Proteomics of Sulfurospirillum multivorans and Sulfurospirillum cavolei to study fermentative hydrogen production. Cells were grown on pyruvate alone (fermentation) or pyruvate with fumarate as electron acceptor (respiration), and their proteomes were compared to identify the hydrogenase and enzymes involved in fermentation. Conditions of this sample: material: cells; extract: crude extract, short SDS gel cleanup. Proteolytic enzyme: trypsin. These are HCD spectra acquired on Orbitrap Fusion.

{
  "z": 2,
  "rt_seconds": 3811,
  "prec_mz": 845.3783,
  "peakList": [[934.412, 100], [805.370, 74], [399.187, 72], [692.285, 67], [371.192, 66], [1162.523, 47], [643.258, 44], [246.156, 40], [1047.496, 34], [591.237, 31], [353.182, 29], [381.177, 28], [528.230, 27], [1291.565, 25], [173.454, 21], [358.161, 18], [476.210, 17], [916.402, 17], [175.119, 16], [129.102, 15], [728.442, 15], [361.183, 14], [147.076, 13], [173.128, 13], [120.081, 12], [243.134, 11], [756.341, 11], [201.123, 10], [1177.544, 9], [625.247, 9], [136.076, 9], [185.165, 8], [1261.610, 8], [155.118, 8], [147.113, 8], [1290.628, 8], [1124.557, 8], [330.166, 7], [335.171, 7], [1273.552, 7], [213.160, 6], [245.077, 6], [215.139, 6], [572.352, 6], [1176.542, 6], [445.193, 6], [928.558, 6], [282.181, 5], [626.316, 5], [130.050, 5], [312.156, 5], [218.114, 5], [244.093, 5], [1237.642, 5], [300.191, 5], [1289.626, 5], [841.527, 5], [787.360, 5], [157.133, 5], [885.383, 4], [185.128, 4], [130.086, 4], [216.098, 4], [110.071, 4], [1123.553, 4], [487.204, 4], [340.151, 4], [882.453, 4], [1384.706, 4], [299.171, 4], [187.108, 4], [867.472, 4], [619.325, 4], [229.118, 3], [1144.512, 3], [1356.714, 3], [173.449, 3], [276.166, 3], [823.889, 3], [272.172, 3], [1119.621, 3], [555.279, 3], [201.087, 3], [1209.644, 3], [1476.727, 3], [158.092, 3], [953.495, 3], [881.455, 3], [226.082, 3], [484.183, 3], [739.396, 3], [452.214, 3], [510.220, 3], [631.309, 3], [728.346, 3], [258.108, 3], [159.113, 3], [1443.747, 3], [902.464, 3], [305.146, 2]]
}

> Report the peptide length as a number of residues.
The peptide is 15 residues long.

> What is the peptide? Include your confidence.
[Gln->pyro-Glu]-QSSIEDIELTDDDAR (prob. 99%)

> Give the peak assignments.
y1	175.119
y2	246.156
y3	361.183
y4	476.210
y5	591.237
y6	692.285
y7	805.370
y8	934.412
y9	1047.496
y10	1162.523
y11	1291.565
b4	399.187
b5	528.230
b6	643.258
b7	756.341
b8	885.383
y1-NH3	158.092
y7-H2O	787.360
y8-H2O	916.402
y10-H2O	1144.512
y11-H2O	1273.552
b4-H2O	381.177
b5-H2O	510.220
b6-H2O	625.247
a3	258.108
a4	371.192
a7	728.346
SI-CO internal	173.128
SI internal	201.123
LT internal	215.139
DI internal	229.118
IE internal	243.134
ED internal	245.077
SIE-H2O internal	312.156
SIE internal	330.166
IED-H2O internal	340.151
IED internal	358.161
SIED internal	445.193
EDIE internal	487.204
Further peaks fit a co-eluting peptide: LANEPDFYIASFSSK (2+), giving y1 147.113, b2 185.128, b3 299.171, y5 555.279, y6 626.316, y7 739.396, y8 902.464, y11 1261.610